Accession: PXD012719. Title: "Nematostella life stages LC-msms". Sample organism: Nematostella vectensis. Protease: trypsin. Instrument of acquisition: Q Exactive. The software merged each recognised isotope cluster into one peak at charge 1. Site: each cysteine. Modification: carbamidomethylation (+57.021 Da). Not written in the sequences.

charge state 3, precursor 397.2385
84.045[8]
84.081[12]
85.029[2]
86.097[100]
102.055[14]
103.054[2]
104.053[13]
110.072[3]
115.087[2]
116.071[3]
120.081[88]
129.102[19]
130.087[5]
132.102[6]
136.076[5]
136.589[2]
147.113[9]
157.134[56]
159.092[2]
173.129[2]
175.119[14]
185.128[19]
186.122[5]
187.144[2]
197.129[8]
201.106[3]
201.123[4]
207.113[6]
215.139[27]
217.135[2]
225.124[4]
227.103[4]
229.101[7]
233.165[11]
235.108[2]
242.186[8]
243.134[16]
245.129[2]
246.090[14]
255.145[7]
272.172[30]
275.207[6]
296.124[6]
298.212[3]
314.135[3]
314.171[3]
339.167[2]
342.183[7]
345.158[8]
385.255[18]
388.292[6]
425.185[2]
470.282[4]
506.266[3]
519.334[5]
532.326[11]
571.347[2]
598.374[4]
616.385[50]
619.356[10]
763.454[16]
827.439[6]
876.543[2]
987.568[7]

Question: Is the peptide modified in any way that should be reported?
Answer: No, none.

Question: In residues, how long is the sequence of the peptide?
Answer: The peptide is 10 residues long.

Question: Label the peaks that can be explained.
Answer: 147.113 [y(1)], 275.207 [y(2)], 388.292 [y(3)], 519.334 [y(4)], 616.385 [y(5)], 763.454 [y(6)], 876.543 [y(7)], 185.128 [b(2)], 314.171 [b(3)], 129.102 [y(1)-H2O], 130.087 [y(1)-NH3], 987.568 [y(8)-H2O], 157.134 [a(2)], 201.106 [internal PM-CO], 215.139 [internal LE-CO], 217.135 [internal FP-CO], 225.124 [internal LE-H2O], 229.101 [internal PM], 242.186 [internal LK], 243.134 [internal LE], 245.129 [internal FP], 342.183 [internal PML], 470.282 [internal PMLK], 84.045 [immonium E-H2O], 84.081 [immonium K-NH3], 86.097 [immonium L/I], 102.055 [immonium E], 104.053 [immonium M], 120.081 [immonium F]

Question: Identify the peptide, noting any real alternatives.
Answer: ALELFPMLKK (confidence 99%)

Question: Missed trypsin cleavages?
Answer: The count is 1, after K9.

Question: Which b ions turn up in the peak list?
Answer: b2 and b3.

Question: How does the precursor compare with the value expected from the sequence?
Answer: Using the theoretical m/z of 397.2386, one obtains an error of -0.3 ppm.

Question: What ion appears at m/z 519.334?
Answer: At m/z 519.334: y(4), corresponding to the last 4 residues (MLKK), charge 1+.